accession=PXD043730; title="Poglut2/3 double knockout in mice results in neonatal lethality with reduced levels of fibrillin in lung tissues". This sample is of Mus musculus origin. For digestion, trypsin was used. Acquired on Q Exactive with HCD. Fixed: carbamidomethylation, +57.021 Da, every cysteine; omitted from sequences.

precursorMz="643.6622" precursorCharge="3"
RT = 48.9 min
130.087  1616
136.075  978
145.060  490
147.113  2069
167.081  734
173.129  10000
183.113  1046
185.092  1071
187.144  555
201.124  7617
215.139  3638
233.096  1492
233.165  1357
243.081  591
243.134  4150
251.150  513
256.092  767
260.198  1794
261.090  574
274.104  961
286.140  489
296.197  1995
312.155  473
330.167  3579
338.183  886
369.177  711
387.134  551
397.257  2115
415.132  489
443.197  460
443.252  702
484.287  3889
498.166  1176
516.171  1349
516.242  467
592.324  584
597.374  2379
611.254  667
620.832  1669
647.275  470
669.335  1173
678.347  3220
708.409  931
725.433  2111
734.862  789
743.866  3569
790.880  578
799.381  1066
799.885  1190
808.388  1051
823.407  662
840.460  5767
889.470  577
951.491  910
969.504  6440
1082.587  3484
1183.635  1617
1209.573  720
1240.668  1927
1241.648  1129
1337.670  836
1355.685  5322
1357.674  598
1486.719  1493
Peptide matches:
#1 ISIEMN[Deamidated]GTLEDQLSHLK [almost certain]
PTMs: deamidation on N6
Calculated monoisotopic mass: 1927.9561 Da
Error: +4.5 ppm
Cleavages seen: 15 of 16
Order taken from the database: I1-S2
Fragment annotation:
147.113 → y1
260.198 → y2
397.257 → y3
484.287 → y4
597.374 → y5
725.433 → y6
840.460 → y7
969.504 → y8
1082.587 → y9
1183.635 → y10
592.324 → y10^2
1240.668 → y11
620.832 → y11^2
1355.685 → y12
678.347 → y12^2
1486.719 → y13
743.866 → y13^2
808.388 → y14^2
201.124 → b2
443.252 → b4
130.087 → y1-NH3
708.409 → y6-NH3
951.491 → y8-H2O
1337.670 → y12-H2O
669.335 → y12-H2O^2
734.862 → y13-H2O^2
799.381 → y14-H2O^2
183.113 → b2-H2O
296.197 → b3-H2O
173.129 → a2
187.144 → int TL-CO
215.139 → int TL
233.096 → int EM-CO
243.081 → int EM-H2O
243.134 → int IE
251.150 → int HL
256.092 → int N[Deamidated]GT-H2O
261.090 → int EM
274.104 → int N[Deamidated]GT
312.155 → int SIE-H2O
330.167 → int SIE
338.183 → int LSH
799.885 → y14-H2O^2 13C